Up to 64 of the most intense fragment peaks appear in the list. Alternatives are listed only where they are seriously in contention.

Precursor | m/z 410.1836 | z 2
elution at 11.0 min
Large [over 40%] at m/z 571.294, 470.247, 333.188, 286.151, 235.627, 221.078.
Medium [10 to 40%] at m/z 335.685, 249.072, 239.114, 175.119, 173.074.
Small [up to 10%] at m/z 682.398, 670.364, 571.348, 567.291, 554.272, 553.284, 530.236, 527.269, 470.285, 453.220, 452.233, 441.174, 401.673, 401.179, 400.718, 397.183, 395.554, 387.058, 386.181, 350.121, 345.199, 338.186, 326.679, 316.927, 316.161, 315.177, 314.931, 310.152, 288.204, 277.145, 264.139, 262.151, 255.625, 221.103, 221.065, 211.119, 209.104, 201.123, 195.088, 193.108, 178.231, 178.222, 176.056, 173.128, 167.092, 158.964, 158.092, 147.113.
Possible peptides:
  C[Methylthio]VTHASR | near certain, 99%
Chemical formula: C31H54N12O10S2 | Calculated mass: 818.3527 Da | Mass error: -0.1 ppm | Explained intensity: 86% | Backbone bonds with an ion: 6 of 6 | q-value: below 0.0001 | Order not fixed by the main ion series: none
Interpreted peaks:
* 158.09 = y1-NH3
* 173.13 = internal VT-CO
* 175.12 = y1
* 201.12 = internal VT
* 209.10 = internal HA
* 211.12 = internal TH-CO
* 221.08 = a2
* 221.10 = internal TH-H2O
* 235.63 = y4(2+)
* 239.11 = internal TH
* 249.07 = b2
* 262.15 = y2
* 277.15 = y5-H2O(2+)
* 286.15 = y5(2+)
* 310.15 = internal THA
* 315.18 = y3-H2O
* 316.16 = y3-NH3
* 326.68 = y6-H2O(2+)
* 333.19 = y3
* 335.69 = y6(2+)
* 350.12 = b3
* 397.18 = internal THAS
* 401.18 = precursor-H2O(2+)
* 401.67 = precursor-NH3(2+)
* 452.23 = y4-H2O
* 453.22 = y4-NH3
* 470.25 = y4
* 553.28 = y5-H2O
* 554.27 = y5-NH3
* 571.29 = y5
* 670.36 = y6

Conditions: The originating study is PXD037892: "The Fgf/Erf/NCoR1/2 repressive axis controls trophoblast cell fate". Taxon: Mus musculus. Experimental condition: strain: TSGFP trophoblast stem cell line; material: trophoblast stem cells; genotype: Tbl1x-3xFlag overexpression; treatment: PD0325901; dose: 3 µM; extract: anti-FLAG co-immunoprecipitation of nuclear extract, on-bead digest; method: Orbitrap Fusion Lumos. Proteins were cut into peptides with trypsin. The fragmentation method was HCD.